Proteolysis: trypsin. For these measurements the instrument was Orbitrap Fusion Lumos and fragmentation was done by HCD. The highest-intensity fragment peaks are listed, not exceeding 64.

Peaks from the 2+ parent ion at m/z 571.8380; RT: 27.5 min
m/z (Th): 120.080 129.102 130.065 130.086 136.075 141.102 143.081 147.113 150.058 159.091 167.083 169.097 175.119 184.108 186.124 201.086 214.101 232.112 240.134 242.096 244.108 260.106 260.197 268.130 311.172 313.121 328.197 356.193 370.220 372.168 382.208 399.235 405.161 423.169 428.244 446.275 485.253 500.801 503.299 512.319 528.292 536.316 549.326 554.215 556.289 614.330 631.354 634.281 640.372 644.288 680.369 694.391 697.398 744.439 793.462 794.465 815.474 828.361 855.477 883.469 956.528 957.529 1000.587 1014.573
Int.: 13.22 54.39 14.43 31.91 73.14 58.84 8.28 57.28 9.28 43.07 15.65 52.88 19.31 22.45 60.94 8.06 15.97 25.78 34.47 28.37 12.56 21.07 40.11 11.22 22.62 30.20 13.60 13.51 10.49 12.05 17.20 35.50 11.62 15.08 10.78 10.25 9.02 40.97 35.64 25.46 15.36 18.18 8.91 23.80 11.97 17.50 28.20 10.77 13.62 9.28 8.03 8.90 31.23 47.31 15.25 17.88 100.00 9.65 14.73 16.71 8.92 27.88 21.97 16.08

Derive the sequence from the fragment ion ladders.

With a charge of 2+, the precursor at m/z 571.8380 amounts to 1141.661 Da as a neutral molecule.

From the C-terminus, the y series, with water plus one proton (19.018) as its origin:
y1 147.113: +128.095 = K
y2 260.197: +113.084 = L/I
y3 446.275: +186.078 = W
y4 503.299: +57.024 = G
y5 631.354: +128.055 = Q
y6 744.439: +113.085 = L/I
y7 815.474: +71.035 = A
y8 1000.587: +185.113 = K(+57.02)
What is left from the last y ion to MH+: 142.08 = a mass that would fit A + A

b series | from N-terminus | start H+ (1.007):
b2 143.081: +142.074 = a mass that would fit A + A
b3 328.197: +185.116 = K(+57.02)
b4 399.235: +71.038 = A
b5 512.319: +113.084 = L/I
b6 640.372: +128.053 = Q
b7 697.398: +57.026 = G
b8 883.469: +186.071 = W
What is left from the last b ion to MH+ less water: 241.19 = possibly K + L/I (order not shown)

Together the steps give <gap 142.074>K(cam)ALQGWLK, with each open stretch written as its mass. Read L as L or I.

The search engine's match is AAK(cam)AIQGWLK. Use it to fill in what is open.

Gap 142.074 -> AA (142.074)
The whole peptide comes to 1141.661 Da, against 1141.661 measured.

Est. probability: 0.90
Matched peaks: 129.10 is y1-H2O, 130.09 is y1-NH3, 143.08 is b2, 147.11 is y1, 159.09 is imm. W, 244.11 is internal-GW, 260.20 is y2, 311.17 is b3-NH3, 328.20 is b3, 372.17 is internal-QGW, 382.21 is b4-NH3, 399.24 is b4, 446.28 is y3, 485.25 is internal-IQGW, 500.80 is y8++, 503.30 is y4, 512.32 is b5, 536.32 is y9++, 614.33 is y5-NH3, 631.35 is y5, 640.37 is b6, 680.37 is b7-NH3, 697.40 is b7, 744.44 is y6, 815.47 is y7, 855.48 is a8, 883.47 is b8, 1000.59 is y8